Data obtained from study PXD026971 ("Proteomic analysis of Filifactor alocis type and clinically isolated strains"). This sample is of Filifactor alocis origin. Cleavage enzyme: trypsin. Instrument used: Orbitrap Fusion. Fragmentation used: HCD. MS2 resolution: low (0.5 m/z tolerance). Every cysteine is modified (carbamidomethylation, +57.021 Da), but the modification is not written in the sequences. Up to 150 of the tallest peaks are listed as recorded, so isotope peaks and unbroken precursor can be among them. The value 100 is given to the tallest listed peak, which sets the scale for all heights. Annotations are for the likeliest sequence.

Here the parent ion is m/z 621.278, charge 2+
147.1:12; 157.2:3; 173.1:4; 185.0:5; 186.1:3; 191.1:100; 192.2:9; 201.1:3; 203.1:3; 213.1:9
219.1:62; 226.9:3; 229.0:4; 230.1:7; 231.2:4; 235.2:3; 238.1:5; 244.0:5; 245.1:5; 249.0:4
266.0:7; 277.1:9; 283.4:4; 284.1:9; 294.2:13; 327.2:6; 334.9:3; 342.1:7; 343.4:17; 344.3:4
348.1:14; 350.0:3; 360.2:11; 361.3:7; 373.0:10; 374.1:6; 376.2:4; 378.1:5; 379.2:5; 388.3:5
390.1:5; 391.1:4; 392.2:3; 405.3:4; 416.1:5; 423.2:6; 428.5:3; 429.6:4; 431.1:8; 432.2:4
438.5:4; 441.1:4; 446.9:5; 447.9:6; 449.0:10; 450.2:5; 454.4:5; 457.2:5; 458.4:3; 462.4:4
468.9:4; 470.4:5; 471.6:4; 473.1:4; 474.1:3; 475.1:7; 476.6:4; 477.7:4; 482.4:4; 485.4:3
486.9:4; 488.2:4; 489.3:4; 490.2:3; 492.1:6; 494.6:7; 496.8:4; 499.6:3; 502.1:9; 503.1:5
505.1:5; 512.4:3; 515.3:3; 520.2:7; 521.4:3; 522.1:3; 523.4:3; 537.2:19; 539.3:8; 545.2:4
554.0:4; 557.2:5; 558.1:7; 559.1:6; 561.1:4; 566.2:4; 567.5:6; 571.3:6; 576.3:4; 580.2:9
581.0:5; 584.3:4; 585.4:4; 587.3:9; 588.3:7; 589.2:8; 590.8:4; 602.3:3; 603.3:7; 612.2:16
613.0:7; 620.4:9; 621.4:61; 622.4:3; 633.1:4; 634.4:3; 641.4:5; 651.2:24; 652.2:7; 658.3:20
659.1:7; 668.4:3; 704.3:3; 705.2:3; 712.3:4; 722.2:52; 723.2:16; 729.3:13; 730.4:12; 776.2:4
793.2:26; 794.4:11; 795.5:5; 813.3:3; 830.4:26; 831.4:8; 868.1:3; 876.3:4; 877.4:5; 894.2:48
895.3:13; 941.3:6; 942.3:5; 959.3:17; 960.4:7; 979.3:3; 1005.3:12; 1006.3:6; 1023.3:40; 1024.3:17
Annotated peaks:
| m/z | ion |
|---|---|
| 191.1 | a2 |
| 219.1 | b2 |
| 722.2 | y6 |
| 894.2 | y8 |
| 1023.3 | y9 |
| 793.2 | y7 |
| 651.2 | y5 |
| 537.2 | y4 |
| 1024.3 | y9 M+1 |
| 723.2 | y6 M+1 |
| 612.2 | p-H2O(2+) |
| 348.1 | b3 |
| 895.3 | y8 M+1 |
| 294.2 | y2 |
| 147.1 | y1 |
| 794.4 | y7 M+1 |
| 277.1 | y2-NH3 |
| 502.1 | b5-H2O |
| 652.2 | y5 M+1 |
| 423.2 | y3 |
| 876.3 | y8-H2O |
| 201.1 | b2-H2O |
First choice: AFETAANNEM[Oxidation]K
Match probability: 99%
PTMs: oxidation on M10
Calculated monoisotopic mass: 1240.5394 Da
Matched intensity: 40%
Cleavages seen: 9 of 10
Protein match: Glyceraldehyde-3-phosphate dehydrogenase (gap, D6GSK9)
Measured neutral mass: 1240.541 Da